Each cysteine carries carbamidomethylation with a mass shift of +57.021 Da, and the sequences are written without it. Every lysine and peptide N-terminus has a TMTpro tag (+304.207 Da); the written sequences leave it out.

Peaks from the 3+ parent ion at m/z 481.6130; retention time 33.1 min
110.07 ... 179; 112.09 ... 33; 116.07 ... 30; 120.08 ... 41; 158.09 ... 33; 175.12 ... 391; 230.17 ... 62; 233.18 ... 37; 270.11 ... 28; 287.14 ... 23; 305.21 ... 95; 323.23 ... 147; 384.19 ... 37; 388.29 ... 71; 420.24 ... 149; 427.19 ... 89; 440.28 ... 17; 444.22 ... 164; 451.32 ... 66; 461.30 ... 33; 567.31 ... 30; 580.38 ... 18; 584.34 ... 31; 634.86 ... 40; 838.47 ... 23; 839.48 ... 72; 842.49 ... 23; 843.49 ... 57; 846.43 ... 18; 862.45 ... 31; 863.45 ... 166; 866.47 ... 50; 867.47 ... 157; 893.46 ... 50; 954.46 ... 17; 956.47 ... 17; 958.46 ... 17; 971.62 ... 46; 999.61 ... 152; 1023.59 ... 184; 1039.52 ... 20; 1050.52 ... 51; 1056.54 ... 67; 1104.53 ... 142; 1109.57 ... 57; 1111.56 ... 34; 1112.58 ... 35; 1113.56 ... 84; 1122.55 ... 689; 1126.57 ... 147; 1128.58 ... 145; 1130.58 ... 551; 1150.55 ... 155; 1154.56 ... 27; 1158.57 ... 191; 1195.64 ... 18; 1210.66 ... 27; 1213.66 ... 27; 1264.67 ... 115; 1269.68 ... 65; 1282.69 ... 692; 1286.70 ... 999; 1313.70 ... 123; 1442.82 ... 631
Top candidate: DFKPGDR [highly likely, 85%]
Calculated monoisotopic mass: 1441.8175 Da; Precursor error: -0.2 ppm; Bonds covered: 4 of 6; Protein match: (E3-independent) E2 ubiquitin-conjugating enzyme (Ube2o, A0A8I6A0W6); Neutral mass: 1441.817 Da; Residues the ladder does not order: P4-D6
Ion assignments: 112.09 imm R-17 | 120.08 imm F | 158.09 y1-17 | 175.12 y1 | 305.21 intact tag | 420.24 b1 | 427.19 y4-17 | 444.22 y4 | 567.31 b2 | 634.86 b6^2+ | 971.62 a3 | 999.61 b3 | 1023.59 y6 | 1442.82 prec

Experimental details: The sample was obtained from Rattus norvegicus. Sample conditions: material: hippocampus; time: aged (70 weeks old at start); tmt mix: ethanol gavage and water gavage rats; fraction: 4. Protease for the digest: trypsin. Instrument = Q Exactive HF.